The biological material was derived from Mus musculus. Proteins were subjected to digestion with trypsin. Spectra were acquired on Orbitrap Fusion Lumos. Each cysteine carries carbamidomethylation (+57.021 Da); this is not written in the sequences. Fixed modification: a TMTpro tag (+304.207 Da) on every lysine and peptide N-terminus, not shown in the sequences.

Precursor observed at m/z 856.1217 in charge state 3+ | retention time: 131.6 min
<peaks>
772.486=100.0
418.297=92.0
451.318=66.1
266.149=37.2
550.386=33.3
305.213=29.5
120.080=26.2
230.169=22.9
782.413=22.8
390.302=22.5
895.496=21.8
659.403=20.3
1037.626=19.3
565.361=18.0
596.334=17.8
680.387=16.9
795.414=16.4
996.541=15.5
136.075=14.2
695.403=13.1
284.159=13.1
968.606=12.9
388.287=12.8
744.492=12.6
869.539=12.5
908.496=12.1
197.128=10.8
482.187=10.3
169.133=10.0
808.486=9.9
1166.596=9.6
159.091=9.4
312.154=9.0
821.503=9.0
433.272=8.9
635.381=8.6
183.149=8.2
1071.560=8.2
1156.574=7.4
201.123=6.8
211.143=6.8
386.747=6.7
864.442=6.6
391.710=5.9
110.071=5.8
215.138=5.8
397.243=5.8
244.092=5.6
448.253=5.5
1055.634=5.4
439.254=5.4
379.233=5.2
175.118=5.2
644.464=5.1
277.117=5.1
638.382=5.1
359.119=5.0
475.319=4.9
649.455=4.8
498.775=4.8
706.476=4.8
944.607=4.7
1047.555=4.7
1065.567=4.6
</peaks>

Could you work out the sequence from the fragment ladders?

In neutral form, the 3+ precursor at m/z 856.1217 has a mass of 2565.343 Da.

Reading from the C-terminal end, the y series starts at water plus a proton (19.018):
y1 451.318: +432.300 = K(+304.21)
y2 550.386: +99.068 = V
y3 649.455: +99.069 = V
y4 706.476: +57.021 = G
y5 821.503: +115.027 = D
Gap between the last y ion and the whole peptide (MH+): 1744.85 = a stretch of undetermined residues

Here is the b series, read from the N-terminus and starting from a proton (1.007):
b1 433.272: +432.265 = Q with the terminal +304.21
b2 596.334: +163.062 = Y
b3 782.413: +186.079 = W
b4 895.496: +113.083 = L/I
b5 996.541: +101.045 = T
b6 1156.574: +160.033 = C(+57.02)

Across the two ladders, b 1156.574 to the complement of y 821.503: 589.28 = a stretch of undetermined residues

That gives QYWLTC[589.28]DGVVK; these steps do not settle the rest. Any L could be I.

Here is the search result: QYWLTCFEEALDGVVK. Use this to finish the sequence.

The gap of 589.28 is FEEAL, calculated 589.275.
Calculated mass 2565.343 Da; observed 2565.343 Da.

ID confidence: 0.99
Peak assignments: y1 (451.318), y2 (550.386), cleaved tag (305.213), immonium F (120.080), b3 (782.413), b4 (895.496), b2 (596.334), b5 (996.541), immonium Y (136.075), immonium W (159.091), y5 (821.503), b1 (433.272), b6 (1156.574), y3 (649.455), y4 (706.476)